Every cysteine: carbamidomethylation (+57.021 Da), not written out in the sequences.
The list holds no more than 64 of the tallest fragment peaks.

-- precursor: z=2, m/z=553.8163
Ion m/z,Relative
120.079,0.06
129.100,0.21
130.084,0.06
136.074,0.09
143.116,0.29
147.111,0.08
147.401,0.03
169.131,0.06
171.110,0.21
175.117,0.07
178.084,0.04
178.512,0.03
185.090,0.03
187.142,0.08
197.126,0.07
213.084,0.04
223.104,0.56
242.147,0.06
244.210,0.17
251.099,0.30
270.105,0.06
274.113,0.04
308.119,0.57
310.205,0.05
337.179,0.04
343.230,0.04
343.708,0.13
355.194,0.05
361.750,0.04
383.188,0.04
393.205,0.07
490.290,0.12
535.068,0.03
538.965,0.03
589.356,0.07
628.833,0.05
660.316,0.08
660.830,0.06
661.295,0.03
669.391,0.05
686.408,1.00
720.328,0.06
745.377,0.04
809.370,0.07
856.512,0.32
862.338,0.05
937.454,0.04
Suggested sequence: SYGLPVITTR, probability 99%
Mods: none
Formula: C50H83N13O15
Calculated monoisotopic mass: 1105.6132 Da
Precursor error: +4.4 ppm
Cleavages seen: 6 of 9
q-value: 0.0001
Order not fixed by the main ion series: S1-Y2, I7-T9
Fragment assignments:
175.117  y1
490.290  y4
589.356  y5
686.408  y6
343.708  y6++
856.512  y8
251.099  b2
308.119  b3
223.104  a2
143.116  int GL-CO
169.131  int PV-CO
171.110  int GL
197.126  int PV
136.074  Imm-Y

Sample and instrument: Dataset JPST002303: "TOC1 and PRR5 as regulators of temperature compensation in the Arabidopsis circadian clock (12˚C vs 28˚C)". Sample source (organism): Arabidopsis thaliana. Proteins were proteolysed with trypsin. Peptides were fragmented with HCD and the spectra were recorded on Orbitrap Exploris 480.